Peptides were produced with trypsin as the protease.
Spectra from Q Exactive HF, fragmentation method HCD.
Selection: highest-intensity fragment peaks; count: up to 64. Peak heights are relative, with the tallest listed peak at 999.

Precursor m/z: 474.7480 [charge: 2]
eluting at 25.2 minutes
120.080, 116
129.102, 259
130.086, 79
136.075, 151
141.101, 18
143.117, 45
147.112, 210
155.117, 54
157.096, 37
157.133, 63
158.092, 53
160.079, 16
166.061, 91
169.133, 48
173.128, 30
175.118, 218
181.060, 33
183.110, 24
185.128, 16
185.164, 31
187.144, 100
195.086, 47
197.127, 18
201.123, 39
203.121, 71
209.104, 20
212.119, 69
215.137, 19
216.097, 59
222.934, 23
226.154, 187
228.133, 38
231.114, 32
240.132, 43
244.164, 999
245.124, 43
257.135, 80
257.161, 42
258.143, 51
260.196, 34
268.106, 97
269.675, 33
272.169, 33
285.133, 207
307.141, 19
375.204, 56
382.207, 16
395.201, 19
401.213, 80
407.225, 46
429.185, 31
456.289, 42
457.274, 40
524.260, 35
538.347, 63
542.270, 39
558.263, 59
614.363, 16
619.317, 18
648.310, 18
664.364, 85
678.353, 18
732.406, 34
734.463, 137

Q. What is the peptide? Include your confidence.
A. FHGSIYPK
Confidence in the match: confident
Other contenders: none

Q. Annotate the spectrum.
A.
Imm-F: 120.080
y1-18: 129.102
y1-17: 130.086
Imm-Y: 136.075
y1: 147.112
int SI-28: 173.128
int SI-18: 183.110
int HG: 195.086
int SI: 201.123
y2-18: 226.154
int GSI-18: 240.132
y2: 244.164
int GSI: 258.143
b2: 285.133
int HGSI: 395.201
y7^2: 401.213
y3: 407.225
b4: 429.185
b5-18: 524.260
b5: 542.270
y6: 664.364